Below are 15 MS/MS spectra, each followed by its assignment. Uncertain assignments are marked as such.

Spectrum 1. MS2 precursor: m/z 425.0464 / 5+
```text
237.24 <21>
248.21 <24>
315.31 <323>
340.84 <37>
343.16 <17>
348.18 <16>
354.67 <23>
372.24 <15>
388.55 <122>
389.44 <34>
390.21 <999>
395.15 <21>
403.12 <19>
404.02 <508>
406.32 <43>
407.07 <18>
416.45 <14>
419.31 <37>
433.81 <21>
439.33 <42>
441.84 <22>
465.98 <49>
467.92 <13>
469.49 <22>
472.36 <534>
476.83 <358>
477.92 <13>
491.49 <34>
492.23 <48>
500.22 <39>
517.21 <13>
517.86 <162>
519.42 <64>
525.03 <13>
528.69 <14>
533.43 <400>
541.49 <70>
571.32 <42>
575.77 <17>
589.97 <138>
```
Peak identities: no assignments
Candidates, best first: no reliable match

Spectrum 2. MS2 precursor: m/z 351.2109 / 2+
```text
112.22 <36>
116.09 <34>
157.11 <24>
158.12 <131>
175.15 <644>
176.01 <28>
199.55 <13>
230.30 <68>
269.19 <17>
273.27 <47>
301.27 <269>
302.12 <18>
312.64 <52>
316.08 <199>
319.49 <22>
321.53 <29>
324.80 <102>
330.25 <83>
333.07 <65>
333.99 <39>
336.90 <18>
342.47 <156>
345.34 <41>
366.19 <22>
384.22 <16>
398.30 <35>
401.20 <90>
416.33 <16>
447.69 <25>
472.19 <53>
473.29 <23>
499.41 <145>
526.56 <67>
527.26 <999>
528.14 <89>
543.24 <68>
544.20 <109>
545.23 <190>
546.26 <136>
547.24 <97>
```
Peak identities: no assignments
Candidates, best first: no confident match

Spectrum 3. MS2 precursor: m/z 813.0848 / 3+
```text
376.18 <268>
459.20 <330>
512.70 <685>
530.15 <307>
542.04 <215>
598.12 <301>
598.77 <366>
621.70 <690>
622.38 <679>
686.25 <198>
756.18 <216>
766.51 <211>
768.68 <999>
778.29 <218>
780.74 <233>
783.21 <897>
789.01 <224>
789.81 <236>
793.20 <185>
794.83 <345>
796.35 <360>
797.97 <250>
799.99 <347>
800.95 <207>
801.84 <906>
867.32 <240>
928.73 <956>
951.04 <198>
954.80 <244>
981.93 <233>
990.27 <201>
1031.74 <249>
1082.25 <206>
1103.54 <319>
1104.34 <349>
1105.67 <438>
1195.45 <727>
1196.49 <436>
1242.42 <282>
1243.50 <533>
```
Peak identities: 459.20 is y4 | 530.15 is y5 +A | 686.25 is y7 +GV | 1242.42 is y12 | 621.70 is y12^2 | 780.74 is y15^2 +GFI | 1082.25 is b8 | 1195.45 is b9 +I | 954.80 is b16^2 | 990.27 is b17^2 +A | 1103.54 is b19^2 +QV | 867.32 is b14-18^2 | 1196.49 is b9 iso1
Candidates, best first:
* [TMT6plex]-DFDVGDGFIPVC[Carbamidomethyl]SLGVAQVGR, highly likely, 85%
Residues whose order the peaks leave open: D1-D6, G7-F8, P10-L14, G15-V16, Q18-V19, G20-R21

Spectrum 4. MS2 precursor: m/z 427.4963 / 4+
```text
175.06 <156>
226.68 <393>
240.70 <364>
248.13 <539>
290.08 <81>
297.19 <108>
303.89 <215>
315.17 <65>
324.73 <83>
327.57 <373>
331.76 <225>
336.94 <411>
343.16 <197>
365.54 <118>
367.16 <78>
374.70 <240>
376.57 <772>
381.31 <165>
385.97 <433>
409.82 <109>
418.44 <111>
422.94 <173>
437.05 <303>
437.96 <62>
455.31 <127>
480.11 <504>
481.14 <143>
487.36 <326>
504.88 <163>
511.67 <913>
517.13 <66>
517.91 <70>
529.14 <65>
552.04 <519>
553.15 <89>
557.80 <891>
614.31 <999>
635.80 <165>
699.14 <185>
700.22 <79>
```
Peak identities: no assignments
Candidates, best first: no reliable match

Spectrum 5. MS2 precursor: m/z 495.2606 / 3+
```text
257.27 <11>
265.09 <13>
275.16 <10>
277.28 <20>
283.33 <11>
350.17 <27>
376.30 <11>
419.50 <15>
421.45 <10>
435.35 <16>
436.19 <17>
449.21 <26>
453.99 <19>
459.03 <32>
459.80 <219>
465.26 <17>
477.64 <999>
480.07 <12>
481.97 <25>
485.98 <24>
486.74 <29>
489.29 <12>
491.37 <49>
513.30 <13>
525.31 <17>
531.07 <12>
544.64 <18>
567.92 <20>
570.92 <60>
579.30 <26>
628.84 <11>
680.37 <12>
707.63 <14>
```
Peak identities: no assignments
Candidates, best first: unassigned

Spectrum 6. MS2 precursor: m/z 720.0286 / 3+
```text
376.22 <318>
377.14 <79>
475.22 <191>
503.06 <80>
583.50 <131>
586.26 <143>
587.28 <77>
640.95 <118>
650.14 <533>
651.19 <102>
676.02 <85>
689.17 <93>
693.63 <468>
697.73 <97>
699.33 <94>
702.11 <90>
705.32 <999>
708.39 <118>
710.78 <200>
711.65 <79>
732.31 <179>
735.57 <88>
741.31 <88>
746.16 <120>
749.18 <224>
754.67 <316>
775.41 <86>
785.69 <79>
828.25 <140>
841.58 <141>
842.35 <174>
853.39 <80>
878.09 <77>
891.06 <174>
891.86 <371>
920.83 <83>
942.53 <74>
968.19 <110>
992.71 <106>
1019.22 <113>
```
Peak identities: no assignments
Candidates, best first: unidentified

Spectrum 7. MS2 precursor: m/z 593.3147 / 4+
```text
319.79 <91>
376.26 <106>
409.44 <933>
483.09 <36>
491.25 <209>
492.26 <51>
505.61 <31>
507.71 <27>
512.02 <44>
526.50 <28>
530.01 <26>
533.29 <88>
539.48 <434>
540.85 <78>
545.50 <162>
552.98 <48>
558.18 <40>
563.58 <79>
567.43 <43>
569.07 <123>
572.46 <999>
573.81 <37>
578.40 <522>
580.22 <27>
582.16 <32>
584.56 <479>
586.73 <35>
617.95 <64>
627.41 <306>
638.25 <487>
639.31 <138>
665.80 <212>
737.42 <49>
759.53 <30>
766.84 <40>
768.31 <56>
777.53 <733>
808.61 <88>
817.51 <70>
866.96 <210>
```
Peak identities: no assignments
Candidates, best first: not identified

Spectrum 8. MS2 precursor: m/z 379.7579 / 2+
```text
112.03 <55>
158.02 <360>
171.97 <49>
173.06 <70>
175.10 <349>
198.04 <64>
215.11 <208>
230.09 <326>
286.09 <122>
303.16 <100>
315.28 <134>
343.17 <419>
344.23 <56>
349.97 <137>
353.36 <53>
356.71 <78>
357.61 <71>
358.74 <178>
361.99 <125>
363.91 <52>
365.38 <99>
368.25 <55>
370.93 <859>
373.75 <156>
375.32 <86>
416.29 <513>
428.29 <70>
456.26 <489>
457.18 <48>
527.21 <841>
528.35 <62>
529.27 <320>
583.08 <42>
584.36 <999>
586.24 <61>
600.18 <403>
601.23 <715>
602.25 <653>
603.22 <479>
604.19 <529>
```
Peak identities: no assignments
Candidates, best first: none found

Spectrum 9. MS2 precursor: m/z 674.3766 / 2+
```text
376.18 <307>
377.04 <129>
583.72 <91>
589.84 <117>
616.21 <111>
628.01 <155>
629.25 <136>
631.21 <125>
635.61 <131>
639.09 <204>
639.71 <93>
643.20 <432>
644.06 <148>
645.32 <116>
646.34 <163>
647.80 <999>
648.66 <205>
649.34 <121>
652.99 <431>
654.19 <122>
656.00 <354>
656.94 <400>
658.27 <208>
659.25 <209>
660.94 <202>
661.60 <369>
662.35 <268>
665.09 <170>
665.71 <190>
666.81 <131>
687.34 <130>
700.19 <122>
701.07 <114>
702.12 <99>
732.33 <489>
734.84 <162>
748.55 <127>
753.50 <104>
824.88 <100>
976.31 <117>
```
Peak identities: no assignments
Candidates, best first: none found

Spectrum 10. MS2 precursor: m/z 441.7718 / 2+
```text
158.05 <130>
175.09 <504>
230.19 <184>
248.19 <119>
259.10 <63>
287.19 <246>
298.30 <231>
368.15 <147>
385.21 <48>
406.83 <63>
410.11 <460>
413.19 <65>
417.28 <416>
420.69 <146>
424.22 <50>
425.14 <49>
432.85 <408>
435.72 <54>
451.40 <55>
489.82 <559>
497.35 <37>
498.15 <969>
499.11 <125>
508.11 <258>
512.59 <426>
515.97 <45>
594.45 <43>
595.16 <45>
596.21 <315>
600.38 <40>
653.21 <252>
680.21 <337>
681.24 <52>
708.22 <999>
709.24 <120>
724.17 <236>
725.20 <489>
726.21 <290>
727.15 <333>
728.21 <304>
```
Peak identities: 175.09 is y1 +R | 385.21 is y3 +PL | 596.21 is y6 +PGG | 287.19 is b1 +[TMT6plex]-G | 498.15 is b4 +PGG | 595.16 is b5 +P | 708.22 is b6 +L | 158.05 is y1-17 | 368.15 is y3-17 | 259.10 is a1 | 413.19 is a3 | 432.85 is parent-18^2 | 709.24 is b6 iso1
Candidates, best first:
* [TMT6plex]-GPGGPLR, about even, 60%

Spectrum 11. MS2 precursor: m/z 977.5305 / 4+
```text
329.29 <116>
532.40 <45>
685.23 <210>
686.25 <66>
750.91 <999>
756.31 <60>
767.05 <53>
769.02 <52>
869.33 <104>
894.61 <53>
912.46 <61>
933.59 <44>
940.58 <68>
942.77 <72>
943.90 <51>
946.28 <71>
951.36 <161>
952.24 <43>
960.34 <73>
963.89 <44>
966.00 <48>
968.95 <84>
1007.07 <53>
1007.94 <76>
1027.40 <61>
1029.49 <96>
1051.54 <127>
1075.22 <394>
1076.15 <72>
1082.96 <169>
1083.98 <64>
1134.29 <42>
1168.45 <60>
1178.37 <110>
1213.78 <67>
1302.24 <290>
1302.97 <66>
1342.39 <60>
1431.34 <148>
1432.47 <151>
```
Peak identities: 685.23 is y4 | 869.33 is b14^2 | 1051.54 is b27^3 | 1075.22 is b28^3 +A | 686.25 is y4 iso1
Candidates, best first:
* [TMT6plex]-QGPPHINHDDPSLVPNVPYFDLPAGLMAPLVK[TMT6plex], less likely, 30%

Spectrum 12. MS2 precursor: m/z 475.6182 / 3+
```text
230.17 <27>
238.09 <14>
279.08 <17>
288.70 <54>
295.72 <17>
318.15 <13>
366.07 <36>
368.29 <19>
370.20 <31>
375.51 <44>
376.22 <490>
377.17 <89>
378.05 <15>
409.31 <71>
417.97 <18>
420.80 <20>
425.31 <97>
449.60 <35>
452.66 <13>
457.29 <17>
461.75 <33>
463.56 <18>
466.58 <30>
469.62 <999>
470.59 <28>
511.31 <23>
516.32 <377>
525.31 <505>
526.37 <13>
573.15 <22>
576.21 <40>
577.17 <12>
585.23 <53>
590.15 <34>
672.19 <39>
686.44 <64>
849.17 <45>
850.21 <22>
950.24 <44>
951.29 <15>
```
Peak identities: 376.22 is y1 +K[TMT6plex] | 590.15 is y3 +DV | 585.23 is b3 +[TMT6plex]-EII | 672.19 is b4 +S | 950.24 is b6 +YD | 525.31 is b7^2 +V | 573.15 is y3-17 | 466.58 is b6-18^2 | 516.32 is b7-18^2 | 469.62 is parent-18^3 | 951.29 is b6 iso1
Candidates, best first:
* [TMT6plex]-EIISYDVK[TMT6plex], more likely than not, 70%
* [TMT6plex]-EVDIYTVK[TMT6plex], less likely, 10%
Different peptides fit this precursor.

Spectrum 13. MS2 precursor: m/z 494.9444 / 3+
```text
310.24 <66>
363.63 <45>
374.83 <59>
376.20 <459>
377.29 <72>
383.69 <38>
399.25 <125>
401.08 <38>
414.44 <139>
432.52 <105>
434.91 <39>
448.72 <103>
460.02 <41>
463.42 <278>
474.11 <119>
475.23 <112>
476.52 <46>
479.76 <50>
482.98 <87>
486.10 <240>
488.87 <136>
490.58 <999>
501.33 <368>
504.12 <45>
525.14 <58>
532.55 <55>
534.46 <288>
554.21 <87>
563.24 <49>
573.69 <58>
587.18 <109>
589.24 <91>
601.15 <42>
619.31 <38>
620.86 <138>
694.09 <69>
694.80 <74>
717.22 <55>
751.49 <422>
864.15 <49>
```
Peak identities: no assignments
Candidates, best first: no confident match

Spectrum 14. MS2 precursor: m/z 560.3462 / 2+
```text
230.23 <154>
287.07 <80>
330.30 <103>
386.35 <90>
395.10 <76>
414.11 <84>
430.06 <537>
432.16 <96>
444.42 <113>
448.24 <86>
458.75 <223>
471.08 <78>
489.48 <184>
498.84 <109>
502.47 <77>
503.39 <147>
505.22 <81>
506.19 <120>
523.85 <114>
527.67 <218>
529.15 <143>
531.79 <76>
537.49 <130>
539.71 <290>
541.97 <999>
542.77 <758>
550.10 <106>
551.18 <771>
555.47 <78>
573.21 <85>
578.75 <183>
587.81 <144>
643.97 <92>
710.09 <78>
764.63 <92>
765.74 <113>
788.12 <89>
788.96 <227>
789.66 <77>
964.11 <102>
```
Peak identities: no assignments
Candidates, best first: no reliable match

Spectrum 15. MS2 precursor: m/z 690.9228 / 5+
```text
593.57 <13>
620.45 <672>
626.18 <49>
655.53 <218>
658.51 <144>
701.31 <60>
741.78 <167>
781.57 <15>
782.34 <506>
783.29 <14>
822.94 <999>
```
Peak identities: no assignments
Candidates, best first: none found

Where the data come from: Sample source (organism): Mus musculus. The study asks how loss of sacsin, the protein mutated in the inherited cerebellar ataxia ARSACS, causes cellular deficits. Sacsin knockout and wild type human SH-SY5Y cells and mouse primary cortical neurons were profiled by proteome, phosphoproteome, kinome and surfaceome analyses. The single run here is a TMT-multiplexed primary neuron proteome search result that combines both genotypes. Proteins were cut into peptides with trypsin. Fragmented by CID. MS2 resolution: low (0.5 m/z tolerance).